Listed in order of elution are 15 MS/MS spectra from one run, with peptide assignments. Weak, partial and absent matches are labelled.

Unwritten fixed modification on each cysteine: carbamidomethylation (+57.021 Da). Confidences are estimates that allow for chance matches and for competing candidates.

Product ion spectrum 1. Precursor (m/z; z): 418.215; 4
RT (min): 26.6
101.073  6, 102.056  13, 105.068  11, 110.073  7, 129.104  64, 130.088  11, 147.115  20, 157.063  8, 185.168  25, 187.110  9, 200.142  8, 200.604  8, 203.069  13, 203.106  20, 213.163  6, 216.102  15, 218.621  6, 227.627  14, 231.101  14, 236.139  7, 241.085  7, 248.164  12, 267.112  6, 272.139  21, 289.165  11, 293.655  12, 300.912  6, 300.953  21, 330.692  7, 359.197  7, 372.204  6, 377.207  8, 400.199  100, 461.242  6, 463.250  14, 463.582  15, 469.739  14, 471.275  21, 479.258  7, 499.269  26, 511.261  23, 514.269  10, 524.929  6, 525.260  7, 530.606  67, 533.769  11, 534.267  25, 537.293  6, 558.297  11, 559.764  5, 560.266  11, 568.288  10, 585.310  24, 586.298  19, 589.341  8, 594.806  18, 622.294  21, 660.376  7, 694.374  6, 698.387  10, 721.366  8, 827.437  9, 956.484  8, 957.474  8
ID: RDQVSQEEIAHETK
Reliability: near certain
Not ruled out: none in contention
Modifications: none
Calculated mass: 1668.8067 Da
Matched intensity: 51%
Cleavages seen: 12 of 13
Residues the ladder does not order: R1-D2
Peak identities: 147.115 [y1], 248.164 [y2], 377.207 [y3], 514.269 [y4], 585.310 [y5], 698.387 [y6], 827.437 [y7], 956.484 [y8], 272.139 [b2], 400.199 [b3], 200.604 [b3^2], 499.269 [b4], 586.298 [b5], 293.655 [b5^2], 129.104 [y1-H2O], 130.088 [y1-NH3], 359.197 [y3-H2O], 469.739 [y8-H2O^2], 533.769 [y9-H2O^2], 568.288 [b5-H2O], 534.267 [b9-H2O^2], 372.204 [a3], 471.275 [a4], 101.073 [imm Q], 102.056 [imm E], 110.073 [imm H]

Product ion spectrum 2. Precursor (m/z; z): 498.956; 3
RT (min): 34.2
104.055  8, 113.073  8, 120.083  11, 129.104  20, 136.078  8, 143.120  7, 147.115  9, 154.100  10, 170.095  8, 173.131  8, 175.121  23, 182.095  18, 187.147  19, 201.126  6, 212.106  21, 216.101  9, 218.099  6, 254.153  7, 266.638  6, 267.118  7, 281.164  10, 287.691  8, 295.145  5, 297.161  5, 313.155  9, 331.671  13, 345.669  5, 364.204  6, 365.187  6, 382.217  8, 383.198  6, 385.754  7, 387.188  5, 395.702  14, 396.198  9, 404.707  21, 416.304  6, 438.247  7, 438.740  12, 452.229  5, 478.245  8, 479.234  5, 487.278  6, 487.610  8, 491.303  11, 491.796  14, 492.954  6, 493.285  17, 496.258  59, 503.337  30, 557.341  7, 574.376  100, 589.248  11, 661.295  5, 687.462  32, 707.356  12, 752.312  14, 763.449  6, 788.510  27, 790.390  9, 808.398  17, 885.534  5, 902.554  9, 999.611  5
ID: QAVT(-h2o)NPNTIASIKR
Reliability: likely
Not ruled out: none in contention
Peak identities: 175.121 [y1], 416.304 [y3], 503.337 [y4], 574.376 [y5], 287.691 [y5^2], 687.462 [y6], 788.510 [y7], 902.554 [y8], 999.611 [y9], 382.217 [b4], 496.258 [b5], 707.356 [b7], 385.754 [y7-H2O^2], 885.534 [y8-NH3], 491.303 [y9-H2O^2], 491.796 [y9-NH3^2], 182.095 [b2-H2O], 281.164 [b3-H2O], 364.204 [b4-H2O], 365.187 [b4-NH3], 478.245 [b5-H2O], 479.234 [b5-NH3], 790.390 [b8-H2O], 492.954 [parent-H2O^3], 493.285 [parent-NH3^3], 173.131 [internal-SI-CO], 201.126 [internal-SI], 212.106 [internal-NP], 216.101 [internal-NT], 254.153 [internal-AVT(-h2o)], 295.145 [internal-T(-h2o)NP], 297.161 [internal-VT(-h2o)N], 313.155 [internal-PNT]

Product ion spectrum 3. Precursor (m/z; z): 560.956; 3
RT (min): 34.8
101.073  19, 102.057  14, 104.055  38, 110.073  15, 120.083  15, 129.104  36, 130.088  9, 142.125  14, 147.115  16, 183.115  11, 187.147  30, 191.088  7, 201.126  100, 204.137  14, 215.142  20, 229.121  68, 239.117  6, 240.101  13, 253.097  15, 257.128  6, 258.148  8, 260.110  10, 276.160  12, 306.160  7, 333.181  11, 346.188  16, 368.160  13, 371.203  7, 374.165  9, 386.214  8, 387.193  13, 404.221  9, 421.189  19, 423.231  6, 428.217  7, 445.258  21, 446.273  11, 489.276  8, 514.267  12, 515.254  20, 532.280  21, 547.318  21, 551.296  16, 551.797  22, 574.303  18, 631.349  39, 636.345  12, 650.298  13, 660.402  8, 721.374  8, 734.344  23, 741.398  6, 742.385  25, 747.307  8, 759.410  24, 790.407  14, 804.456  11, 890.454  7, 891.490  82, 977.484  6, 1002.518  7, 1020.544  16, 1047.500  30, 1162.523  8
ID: IKQMMASMQVQQEK at M+1
Reliability: near certain
Not ruled out: none in contention
Modifications: none
Calculated mass: 1678.8205 Da
Matched intensity: 31%
Cleavages seen: 8 of 13
Residues the ladder does not order: I1-A6
Peak identities: 147.115 [y1], 276.160 [y2], 404.221 [y3], 532.280 [y4], 631.349 [y5], 759.410 [y6], 890.454 [y7], 977.484 [y8], 790.407 [b7], 129.104 [y1-H2O], 130.088 [y1-NH3], 258.148 [y2-H2O], 387.193 [y3-NH3], 514.267 [y4-H2O], 515.254 [y4-NH3], 741.398 [y6-H2O], 742.385 [y6-NH3], 371.203 [y6-H2O^2], 101.073 [imm Q], 102.057 [imm E], 104.055 [imm M]

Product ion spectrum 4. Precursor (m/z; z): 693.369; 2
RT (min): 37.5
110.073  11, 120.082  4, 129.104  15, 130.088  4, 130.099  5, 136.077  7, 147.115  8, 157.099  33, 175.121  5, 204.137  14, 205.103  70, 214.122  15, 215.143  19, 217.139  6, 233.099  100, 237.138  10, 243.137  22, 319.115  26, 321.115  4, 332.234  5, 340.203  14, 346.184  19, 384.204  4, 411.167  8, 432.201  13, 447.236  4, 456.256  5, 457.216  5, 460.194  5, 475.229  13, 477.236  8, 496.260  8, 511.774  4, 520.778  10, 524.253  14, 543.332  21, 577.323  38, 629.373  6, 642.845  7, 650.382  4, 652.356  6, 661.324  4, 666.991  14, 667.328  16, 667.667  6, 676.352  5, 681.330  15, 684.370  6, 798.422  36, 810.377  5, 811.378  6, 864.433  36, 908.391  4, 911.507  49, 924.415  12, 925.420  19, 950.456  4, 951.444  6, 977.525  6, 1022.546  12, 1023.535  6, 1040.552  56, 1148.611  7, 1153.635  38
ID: TMIELD(-h2o)GTPNKGK
Reliability: likely
Not ruled out: TMIELDGT(-h2o)PNKGK (long shot)
The site of the modification is ambiguous.
Peak identities under the best match: 147.115 [y1], 204.137 [y2], 332.234 [y3], 543.332 [y5], 798.422 [y8], 911.507 [y9], 456.256 [y9^2], 1040.552 [y10], 520.778 [y10^2], 1153.635 [y11], 577.323 [y11^2], 642.845 [y12^2], 233.099 [b2], 346.184 [b3], 475.229 [b4], 129.104 [y1-H2O], 130.088 [y1-NH3], 684.370 [y7-NH3], 1022.546 [y10-H2O], 511.774 [y10-H2O^2], 457.216 [b4-H2O], 667.328 [b6-H2O], 205.103 [a2], 447.236 [a4], 215.143 [internal-IE-CO], 243.137 [internal-IE], 340.203 [internal-PNK]

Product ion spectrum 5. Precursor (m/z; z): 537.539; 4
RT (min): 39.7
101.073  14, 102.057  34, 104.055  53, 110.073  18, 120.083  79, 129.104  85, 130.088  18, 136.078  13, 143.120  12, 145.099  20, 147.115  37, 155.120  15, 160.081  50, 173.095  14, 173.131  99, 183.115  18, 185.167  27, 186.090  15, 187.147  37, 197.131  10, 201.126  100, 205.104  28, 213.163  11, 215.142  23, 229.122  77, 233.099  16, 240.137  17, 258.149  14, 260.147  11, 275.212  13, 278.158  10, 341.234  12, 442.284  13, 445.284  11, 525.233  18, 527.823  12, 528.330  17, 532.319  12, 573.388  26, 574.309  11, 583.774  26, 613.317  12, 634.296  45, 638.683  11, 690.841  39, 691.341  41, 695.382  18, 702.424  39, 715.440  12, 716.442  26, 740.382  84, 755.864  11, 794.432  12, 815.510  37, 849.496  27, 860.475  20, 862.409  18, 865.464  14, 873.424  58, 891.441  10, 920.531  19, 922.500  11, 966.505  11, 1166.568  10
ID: none found

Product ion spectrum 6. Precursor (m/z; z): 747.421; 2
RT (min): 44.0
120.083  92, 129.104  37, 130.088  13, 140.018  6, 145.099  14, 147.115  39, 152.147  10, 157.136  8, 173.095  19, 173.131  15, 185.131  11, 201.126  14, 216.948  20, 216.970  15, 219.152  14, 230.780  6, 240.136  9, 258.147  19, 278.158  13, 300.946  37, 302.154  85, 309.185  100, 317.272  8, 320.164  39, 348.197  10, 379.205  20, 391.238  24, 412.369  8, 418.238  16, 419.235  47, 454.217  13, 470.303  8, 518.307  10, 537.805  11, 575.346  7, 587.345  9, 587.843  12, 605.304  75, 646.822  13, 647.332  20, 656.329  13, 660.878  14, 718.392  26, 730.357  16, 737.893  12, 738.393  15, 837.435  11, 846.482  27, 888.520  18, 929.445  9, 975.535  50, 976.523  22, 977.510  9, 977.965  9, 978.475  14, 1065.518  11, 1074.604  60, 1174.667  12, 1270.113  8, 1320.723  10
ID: ATFVVEKLPETMK at M+1
Reliability: near certain
Not ruled out: none in contention
Modifications: none
Calculated mass: 1491.8007 Da
Matched intensity: 63%
Cleavages seen: 10 of 12
Residues the ladder does not order: A1-T2, P9-E10
Peak identities: 147.115 [y1], 278.158 [y2], 379.205 [y3], 605.304 [y5], 718.392 [y6], 846.482 [y7], 975.535 [y8], 1074.604 [y9], 537.805 [y9^2], 587.345 [y10^2], 1320.723 [y11], 660.878 [y11^2], 173.095 [b2], 320.164 [b3], 419.235 [b4], 518.307 [b5], 888.520 [b8], 129.104 [y1-H2O], 130.088 [y1-NH3], 302.154 [b3-H2O], 145.099 [a2], 391.238 [a4], 738.393 [parent-NH3^2], 240.136 [internal-EK-H2O], 258.147 [internal-EK], 348.197 [internal-TFV], 470.303 [internal-VEKL], 120.083 [imm F], 587.843 [y10^2 13C]

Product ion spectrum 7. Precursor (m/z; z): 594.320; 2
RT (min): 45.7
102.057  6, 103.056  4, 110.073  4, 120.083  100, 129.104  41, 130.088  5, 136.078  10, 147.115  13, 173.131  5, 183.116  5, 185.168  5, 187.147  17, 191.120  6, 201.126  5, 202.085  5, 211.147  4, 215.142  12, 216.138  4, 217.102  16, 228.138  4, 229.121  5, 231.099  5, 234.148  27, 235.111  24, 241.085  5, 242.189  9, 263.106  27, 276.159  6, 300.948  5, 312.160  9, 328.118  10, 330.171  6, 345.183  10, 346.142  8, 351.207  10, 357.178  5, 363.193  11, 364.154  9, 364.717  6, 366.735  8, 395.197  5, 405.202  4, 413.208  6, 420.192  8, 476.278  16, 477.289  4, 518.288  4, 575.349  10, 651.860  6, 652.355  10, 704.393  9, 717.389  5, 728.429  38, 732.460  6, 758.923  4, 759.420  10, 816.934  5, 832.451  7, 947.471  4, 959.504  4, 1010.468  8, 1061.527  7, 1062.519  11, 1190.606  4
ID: EESIPLIEEK at M+1
Reliability: near certain
Not ruled out: none in contention
Modifications: none
Calculated mass: 1185.6129 Da
Matched intensity: 21%
Cleavages seen: 5 of 9
Residues the ladder does not order: E1-I4, P5-L6
Peak identities: 147.115 [y1], 276.159 [y2], 405.202 [y3], 518.288 [y4], 728.429 [y6], 364.717 [y6^2], 129.104 [y1-H2O], 130.088 [y1-NH3], 241.085 [b2-H2O], 328.118 [b3-H2O], 102.057 [a1], 231.099 [a2]

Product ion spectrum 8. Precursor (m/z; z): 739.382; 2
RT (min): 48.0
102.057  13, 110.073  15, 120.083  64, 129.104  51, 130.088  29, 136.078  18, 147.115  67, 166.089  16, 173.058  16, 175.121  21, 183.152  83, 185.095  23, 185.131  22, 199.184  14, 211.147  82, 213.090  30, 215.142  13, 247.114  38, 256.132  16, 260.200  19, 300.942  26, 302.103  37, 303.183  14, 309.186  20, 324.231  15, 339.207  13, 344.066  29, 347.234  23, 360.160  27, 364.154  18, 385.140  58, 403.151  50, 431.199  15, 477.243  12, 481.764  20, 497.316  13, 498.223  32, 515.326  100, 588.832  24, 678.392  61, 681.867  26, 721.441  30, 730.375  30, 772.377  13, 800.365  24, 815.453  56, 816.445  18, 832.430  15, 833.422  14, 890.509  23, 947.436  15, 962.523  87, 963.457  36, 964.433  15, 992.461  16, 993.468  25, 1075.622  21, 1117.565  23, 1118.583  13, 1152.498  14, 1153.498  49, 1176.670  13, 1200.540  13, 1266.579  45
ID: N(deam)GETIFHYPASLK
Reliability: near certain
Not ruled out: none in contention
Modifications: deamidation on N1
Calculated mass: 1476.7249 Da
Matched intensity: 52%
Cleavages seen: 11 of 12
Residues the ladder does not order: P9-A10
Peak identities: 147.115 [y1], 260.200 [y2], 347.234 [y3], 515.326 [y5], 678.392 [y6], 815.453 [y7], 962.523 [y8], 481.764 [y8^2], 588.832 [y10^2], 681.867 [y12^2], 173.058 [b2], 302.103 [b3], 403.151 [b4], 800.365 [b7], 129.104 [y1-H2O], 130.088 [y1-NH3], 497.316 [y5-H2O], 385.140 [b4-H2O], 498.223 [b5-H2O], 1200.540 [b11-H2O], 772.377 [a7], 730.375 [parent-H2O^2], 215.142 [internal-TI], 256.132 [internal-PAS], 102.057 [imm E], 110.073 [imm H], 120.083 [imm F], 136.078 [imm Y]

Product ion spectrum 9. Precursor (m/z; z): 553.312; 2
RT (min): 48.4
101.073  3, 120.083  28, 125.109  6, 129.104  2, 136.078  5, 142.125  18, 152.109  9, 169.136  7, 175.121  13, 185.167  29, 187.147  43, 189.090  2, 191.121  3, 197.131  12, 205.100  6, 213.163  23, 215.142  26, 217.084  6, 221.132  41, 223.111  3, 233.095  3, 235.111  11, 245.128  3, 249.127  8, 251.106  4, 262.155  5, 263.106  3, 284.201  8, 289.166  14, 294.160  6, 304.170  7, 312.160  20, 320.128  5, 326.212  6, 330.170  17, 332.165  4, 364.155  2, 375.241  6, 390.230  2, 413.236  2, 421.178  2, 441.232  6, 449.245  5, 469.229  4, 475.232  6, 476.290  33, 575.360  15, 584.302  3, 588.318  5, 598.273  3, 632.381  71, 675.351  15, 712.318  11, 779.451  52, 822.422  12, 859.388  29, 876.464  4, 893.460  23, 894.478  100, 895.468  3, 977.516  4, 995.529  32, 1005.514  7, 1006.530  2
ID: VLAFSIAN(deam)NR
Reliability: very likely
Not ruled out: VLAFSIANN(deam)R (long shot)
The site of the modification is ambiguous.
Modifications: deamidation on N8
Calculated mass: 1104.5928 Da
Matched intensity: 20%
Cleavages seen: 7 of 9
Residues the ladder does not order: V1-L2, A7-N8
Peak identities under the best match: 175.121 [y1], 289.166 [y2], 475.232 [y4], 588.318 [y5], 675.351 [y6], 822.422 [y7], 893.460 [y8], 213.163 [b2], 284.201 [b3], 185.167 [a2], 120.083 [imm F]

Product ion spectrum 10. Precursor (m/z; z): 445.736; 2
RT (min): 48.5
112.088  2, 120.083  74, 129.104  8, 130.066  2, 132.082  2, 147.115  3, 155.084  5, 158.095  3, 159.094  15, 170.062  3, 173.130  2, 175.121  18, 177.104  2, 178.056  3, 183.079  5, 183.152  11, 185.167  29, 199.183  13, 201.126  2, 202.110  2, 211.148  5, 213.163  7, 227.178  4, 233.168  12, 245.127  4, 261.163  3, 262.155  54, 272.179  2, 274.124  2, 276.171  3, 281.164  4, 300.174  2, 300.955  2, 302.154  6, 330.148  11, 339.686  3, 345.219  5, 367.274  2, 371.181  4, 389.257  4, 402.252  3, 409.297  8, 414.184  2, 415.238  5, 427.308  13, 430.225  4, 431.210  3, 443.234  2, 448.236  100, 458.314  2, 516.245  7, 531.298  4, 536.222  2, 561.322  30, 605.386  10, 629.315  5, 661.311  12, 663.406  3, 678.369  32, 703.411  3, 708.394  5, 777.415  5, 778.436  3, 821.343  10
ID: (pyro)-EAFLWSR
Reliability: likely
Not ruled out: none in contention
Peak identities: 175.121 [y1], 262.155 [y2], 448.236 [y3], 561.322 [y4], 281.164 [y4^2], 708.394 [y5], 183.079 [b2], 330.148 [b3], 443.234 [b4], 629.315 [b5], 158.095 [y1-NH3], 245.127 [y2-NH3], 430.225 [y3-H2O], 431.210 [y3-NH3], 155.084 [a2], 302.154 [a3], 415.238 [a4], 233.168 [internal-FL-CO], 261.163 [internal-FL], 272.179 [internal-LW-CO], 274.124 [internal-WS], 300.174 [internal-LW], 112.088 [imm R-NH3], 120.083 [imm F], 159.094 [imm W]

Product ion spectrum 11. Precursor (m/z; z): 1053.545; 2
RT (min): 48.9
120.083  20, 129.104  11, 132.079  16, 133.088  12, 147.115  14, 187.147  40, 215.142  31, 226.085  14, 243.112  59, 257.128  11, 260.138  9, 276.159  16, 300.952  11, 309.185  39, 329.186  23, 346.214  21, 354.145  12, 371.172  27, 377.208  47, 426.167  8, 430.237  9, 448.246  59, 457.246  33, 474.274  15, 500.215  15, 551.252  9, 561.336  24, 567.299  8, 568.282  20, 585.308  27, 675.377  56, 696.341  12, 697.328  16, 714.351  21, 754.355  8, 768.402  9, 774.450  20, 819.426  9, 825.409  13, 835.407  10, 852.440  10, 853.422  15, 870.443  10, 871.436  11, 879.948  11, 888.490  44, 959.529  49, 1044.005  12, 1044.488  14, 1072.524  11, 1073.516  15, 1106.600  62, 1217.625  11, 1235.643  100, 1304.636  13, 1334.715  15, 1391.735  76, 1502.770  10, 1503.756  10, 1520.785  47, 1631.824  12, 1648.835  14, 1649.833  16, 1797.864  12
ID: TLNQQEGVEFANVNLATEK at M+1
Reliability: near certain
Not ruled out: none in contention
Modifications: none
Calculated mass: 2104.0437 Da
Matched intensity: 79%
Cleavages seen: 17 of 18
Residues the ladder does not order: T1-L2
Peak identities: 147.115 [y1], 276.159 [y2], 377.208 [y3], 448.246 [y4], 561.336 [y5], 675.377 [y6], 774.450 [y7], 888.490 [y8], 959.529 [y9], 1106.600 [y10], 1235.643 [y11], 1334.715 [y12], 1391.735 [y13], 1520.785 [y14], 1648.835 [y15], 215.142 [b2], 329.186 [b3], 457.246 [b4], 585.308 [b5], 714.351 [b6], 870.443 [b8], 129.104 [y1-H2O], 430.237 [y4-H2O], 1217.625 [y11-H2O], 1502.770 [y14-H2O], 1503.756 [y14-NH3], 1631.824 [y15-NH3], 879.948 [y16-H2O^2], 567.299 [b5-H2O], 568.282 [b5-NH3], 696.341 [b6-H2O], 697.328 [b6-NH3], 852.440 [b8-H2O], 853.422 [b8-NH3], 187.147 [a2], 243.112 [internal-NQ], 257.128 [internal-QQ], 371.172 [internal-NQQ], 500.215 [internal-NQQE], 120.083 [imm F], 1649.833 [y15 13C]

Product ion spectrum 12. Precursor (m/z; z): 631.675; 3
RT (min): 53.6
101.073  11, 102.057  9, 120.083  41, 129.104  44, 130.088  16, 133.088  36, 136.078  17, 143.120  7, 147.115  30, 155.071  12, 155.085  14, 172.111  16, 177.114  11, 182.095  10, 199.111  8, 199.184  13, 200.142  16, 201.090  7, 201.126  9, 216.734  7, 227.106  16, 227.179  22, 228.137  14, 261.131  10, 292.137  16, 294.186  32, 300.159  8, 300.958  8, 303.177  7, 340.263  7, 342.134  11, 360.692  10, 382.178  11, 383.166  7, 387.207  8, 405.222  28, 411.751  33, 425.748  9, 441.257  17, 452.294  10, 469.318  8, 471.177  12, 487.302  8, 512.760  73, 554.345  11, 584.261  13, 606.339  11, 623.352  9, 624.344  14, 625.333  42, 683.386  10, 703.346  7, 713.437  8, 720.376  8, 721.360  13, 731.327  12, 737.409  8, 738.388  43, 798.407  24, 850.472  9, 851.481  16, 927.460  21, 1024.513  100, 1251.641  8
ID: QAAEKLNLPEDELFFK at M+1
Reliability: near certain
Not ruled out: none in contention
Modifications: none
Calculated mass: 1890.9727 Da
Matched intensity: 66%
Cleavages seen: 9 of 15
Residues the ladder does not order: Q1-L6, N7-L8
Peak identities: 147.115 [y1], 294.186 [y2], 441.257 [y3], 554.345 [y4], 683.386 [y5], 798.407 [y6], 927.460 [y7], 1024.513 [y8], 512.760 [y8^2], 1251.641 [y10], 129.104 [y1-H2O], 130.088 [y1-NH3], 182.095 [b2-H2O], 382.178 [b4-H2O], 383.166 [b4-NH3], 624.344 [b6-NH3], 737.409 [b7-H2O], 738.388 [b7-NH3], 851.481 [b8-NH3], 425.748 [b8-H2O^2], 101.073 [a1], 172.111 [a2], 625.333 [parent-H2O^3], 199.111 [internal-PE-CO], 200.142 [internal-LN-CO], 201.090 [internal-AE], 227.106 [internal-PE], 228.137 [internal-LN], 342.134 [internal-PED], 469.318 [internal-KLNL], 471.177 [internal-PEDE], 584.261 [internal-PEDEL], 102.057 [imm E], 120.083 [imm F]

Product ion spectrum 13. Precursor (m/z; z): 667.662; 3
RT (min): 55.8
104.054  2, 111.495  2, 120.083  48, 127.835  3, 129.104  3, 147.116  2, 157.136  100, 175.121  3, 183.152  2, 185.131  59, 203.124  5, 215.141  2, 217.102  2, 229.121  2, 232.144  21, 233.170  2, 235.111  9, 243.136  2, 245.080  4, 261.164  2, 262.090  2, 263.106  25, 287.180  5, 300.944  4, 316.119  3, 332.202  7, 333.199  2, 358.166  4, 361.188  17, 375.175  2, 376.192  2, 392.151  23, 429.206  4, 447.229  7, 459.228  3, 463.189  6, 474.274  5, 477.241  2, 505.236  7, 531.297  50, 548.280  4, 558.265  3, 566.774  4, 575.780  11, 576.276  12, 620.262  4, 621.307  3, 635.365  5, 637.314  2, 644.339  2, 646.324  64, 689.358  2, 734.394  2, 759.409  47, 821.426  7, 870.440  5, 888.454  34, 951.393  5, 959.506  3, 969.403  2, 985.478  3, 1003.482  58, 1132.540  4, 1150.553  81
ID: ECGWHIADPLSLNSSWK at M+1
Reliability: likely
Not ruled out: none in contention
Peak identities: 147.116 [y1], 333.199 [y2], 621.307 [y5], 734.394 [y6], 821.426 [y7], 969.403 [b8], 129.104 [y1-H2O], 951.393 [b8-H2O], 262.090 [a2]

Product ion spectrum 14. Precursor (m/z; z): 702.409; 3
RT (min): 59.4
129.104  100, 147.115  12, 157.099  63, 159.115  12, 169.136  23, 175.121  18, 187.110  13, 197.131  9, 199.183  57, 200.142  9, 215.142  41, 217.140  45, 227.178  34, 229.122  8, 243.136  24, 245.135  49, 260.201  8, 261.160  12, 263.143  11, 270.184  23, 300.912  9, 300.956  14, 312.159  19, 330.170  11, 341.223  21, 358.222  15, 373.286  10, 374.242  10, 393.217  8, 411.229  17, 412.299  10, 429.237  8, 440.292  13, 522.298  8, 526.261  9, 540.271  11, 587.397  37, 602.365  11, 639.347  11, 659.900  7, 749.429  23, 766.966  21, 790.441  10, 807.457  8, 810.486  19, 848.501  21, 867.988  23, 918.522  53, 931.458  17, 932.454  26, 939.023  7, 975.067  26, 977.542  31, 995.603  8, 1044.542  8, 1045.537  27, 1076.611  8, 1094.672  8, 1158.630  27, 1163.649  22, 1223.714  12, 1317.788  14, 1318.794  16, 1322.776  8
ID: (carb)-ILTDSPIVEVKEDHILLK
Reliability: very likely
Not ruled out: none in contention
Modifications: carbamylation on the N-terminus
Calculated mass: 2104.1780 Da
Matched intensity: 31%
Cleavages seen: 11 of 17
Residues the ladder does not order: T3-D4, P6-I7, K11-I15
Peak identities: 147.115 [y1], 260.201 [y2], 373.286 [y3], 995.603 [y8], 1094.672 [y9], 1223.714 [y10], 1322.776 [y11], 766.966 [y13^2], 810.486 [y14^2], 918.522 [y16^2], 975.067 [y17^2], 157.099 [b1], 270.184 [b2], 129.104 [a1], 312.159 [internal-LTD-H2O], 330.170 [internal-LTD]

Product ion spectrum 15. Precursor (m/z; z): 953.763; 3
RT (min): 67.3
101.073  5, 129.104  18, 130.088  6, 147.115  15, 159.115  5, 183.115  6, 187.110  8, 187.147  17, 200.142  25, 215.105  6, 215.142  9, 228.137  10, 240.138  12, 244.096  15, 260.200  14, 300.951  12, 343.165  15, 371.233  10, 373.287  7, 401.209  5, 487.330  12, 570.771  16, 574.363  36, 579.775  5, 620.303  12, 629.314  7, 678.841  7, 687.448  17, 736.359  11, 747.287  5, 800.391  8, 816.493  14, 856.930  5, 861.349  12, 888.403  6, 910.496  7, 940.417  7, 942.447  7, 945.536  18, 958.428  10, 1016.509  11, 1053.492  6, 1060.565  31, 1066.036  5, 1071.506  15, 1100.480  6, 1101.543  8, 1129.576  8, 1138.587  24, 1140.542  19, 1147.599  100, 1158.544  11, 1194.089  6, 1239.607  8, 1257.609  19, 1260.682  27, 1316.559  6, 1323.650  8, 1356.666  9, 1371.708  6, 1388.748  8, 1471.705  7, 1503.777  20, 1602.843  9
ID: NLSDMVDSDYPFAIDPMPNLYFTR + a calcium ion in place of two protons (+37.947 Da) (site open)
Reliability: toss-up
Not ruled out: none in contention
Peak identities: 910.496 [y7], 1138.587 [y9], 1100.480 [y18^2], 1316.559 [y22^2], 228.137 [b2], 200.142 [a2]

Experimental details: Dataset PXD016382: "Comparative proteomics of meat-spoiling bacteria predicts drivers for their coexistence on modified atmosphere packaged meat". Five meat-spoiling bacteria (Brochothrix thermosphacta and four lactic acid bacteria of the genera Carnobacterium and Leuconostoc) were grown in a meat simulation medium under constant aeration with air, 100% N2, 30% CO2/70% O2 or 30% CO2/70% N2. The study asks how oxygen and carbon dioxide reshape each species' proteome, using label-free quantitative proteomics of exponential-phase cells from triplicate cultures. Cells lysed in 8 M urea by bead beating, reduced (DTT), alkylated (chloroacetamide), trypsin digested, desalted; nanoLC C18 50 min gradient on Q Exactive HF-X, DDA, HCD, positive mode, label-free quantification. Experimental condition: material: bacterial cells; medium: meat simulation medium; time: exponential growth phase. The proteins underwent trypsin digestion. How were the spectra acquired? On Q Exactive HF-X, using HCD.